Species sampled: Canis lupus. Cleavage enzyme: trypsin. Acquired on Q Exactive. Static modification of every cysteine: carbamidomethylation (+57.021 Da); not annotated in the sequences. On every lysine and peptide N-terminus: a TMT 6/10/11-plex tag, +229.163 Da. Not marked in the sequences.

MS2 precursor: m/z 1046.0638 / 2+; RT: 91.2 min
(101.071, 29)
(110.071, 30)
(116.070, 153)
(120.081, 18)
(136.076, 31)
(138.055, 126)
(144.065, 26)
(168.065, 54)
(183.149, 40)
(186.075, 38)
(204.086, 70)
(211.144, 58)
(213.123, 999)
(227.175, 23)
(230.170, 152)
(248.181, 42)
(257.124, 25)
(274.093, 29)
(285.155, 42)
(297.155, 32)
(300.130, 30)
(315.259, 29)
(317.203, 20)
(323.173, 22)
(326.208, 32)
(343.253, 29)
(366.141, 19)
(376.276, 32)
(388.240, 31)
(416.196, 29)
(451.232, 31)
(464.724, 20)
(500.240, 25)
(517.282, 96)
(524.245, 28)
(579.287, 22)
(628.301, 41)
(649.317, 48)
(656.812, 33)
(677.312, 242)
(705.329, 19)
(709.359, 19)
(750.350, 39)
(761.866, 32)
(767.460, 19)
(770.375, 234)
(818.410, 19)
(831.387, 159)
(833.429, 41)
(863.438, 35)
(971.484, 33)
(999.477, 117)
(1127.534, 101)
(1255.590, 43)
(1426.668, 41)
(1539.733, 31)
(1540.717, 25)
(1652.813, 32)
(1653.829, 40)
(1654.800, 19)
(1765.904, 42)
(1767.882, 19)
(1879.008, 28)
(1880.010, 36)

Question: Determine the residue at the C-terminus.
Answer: Proline [P].

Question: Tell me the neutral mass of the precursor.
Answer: The expression (m/z − 1.00728) × 2 evaluates to 2090.113 Da.

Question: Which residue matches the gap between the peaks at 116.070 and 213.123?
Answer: The gap comes to 97.053. The residue that fits is proline (P), residue mass 97.053.

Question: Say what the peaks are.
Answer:
y1 +P 116.070
y2 +P 213.123
y3 +L 326.208
b1 +S 317.203
b2 +A 388.240
b3 +E 517.282
b4 +C 677.312
b6 +PG 831.387
b8 +PA 999.477
b9 +Q 1127.534
b10 +Q 1255.590
b12 +GN 1426.668
b13 +L 1539.733
b14 +L 1652.813
b15 +I 1765.904
b16 +L 1879.008
a4 649.317
a8 971.484
internal LP-CO 183.149
internal LP 211.144
internal LL 227.175
internal QQ 257.124
internal GNL 285.155
internal PAQ 297.155
internal QGN 300.130
internal PGPA 323.173
internal PGPAQ 451.232
internal PGPAQQ 579.287
immonium Q 101.071
whole tag 230.170
b14 isotope 1653.829
b16 isotope 1880.010

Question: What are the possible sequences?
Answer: SAECPGPAQQGNLLILPP
Certainty: near certain, 99%

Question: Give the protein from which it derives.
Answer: Fetuin B (FETUB, A0A8C0NZ33), residues 368 to 385.

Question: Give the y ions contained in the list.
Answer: y1, y2 and y3.

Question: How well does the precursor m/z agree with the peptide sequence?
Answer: The calculated m/z equals 1046.0589; accordingly, the error equals +4.7 ppm.